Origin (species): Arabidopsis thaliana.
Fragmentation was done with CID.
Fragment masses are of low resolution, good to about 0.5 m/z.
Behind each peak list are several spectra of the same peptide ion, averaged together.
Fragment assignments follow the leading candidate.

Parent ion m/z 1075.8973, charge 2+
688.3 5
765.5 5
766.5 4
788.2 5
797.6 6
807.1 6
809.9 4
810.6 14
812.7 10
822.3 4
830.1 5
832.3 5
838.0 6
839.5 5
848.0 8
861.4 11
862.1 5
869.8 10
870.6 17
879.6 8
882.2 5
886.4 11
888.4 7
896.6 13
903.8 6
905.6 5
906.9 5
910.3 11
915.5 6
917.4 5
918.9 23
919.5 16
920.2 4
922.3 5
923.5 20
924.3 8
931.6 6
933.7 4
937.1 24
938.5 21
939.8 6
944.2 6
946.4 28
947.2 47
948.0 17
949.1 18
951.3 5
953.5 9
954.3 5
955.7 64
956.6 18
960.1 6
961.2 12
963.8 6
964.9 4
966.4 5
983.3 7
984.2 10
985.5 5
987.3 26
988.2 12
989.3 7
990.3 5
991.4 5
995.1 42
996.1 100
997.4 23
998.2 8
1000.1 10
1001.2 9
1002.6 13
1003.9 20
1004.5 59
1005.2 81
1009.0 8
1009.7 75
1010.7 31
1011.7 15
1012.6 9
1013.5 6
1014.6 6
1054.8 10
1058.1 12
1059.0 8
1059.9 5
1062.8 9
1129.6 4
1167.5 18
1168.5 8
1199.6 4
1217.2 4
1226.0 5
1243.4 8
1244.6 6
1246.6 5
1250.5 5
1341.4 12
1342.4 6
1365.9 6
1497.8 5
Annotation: 688.3 (y5), 984.2 (y7), 1341.4 (y10), 1005.2 (y15^2+), 810.6 (b6), 923.5 (b7), 1167.5 (b9), 1002.6 (b15^2+), 886.4 (y7-H3PO4), 1243.4 (y10-H3PO4), 996.1 (y15-H2O^2+), 905.6 (b7-H2O), 953.5 (b15-H3PO4^2+), 1168.5 (b9 isotope), 1244.6 (y10-H3PO4 isotope), 1342.4 (y10 isotope)
Putative peptide: [Dimethyl]-NM[Oxidation]NHIK[Dimethyl]LEDS[Phospho]EEEDS[Phospho]E (confidence 0.98)
Modified residues: dimethylation on the N-terminus, oxidation on M2, dimethylation on K6, phosphorylation on S10 and phosphorylation on S15; Calculated mass: 2149.7800 Da; Intensity explained: 24%; Cleavages seen: 6 of 15; Order taken from the database: M2-K6, E8-D9, S10-E11, E12-S15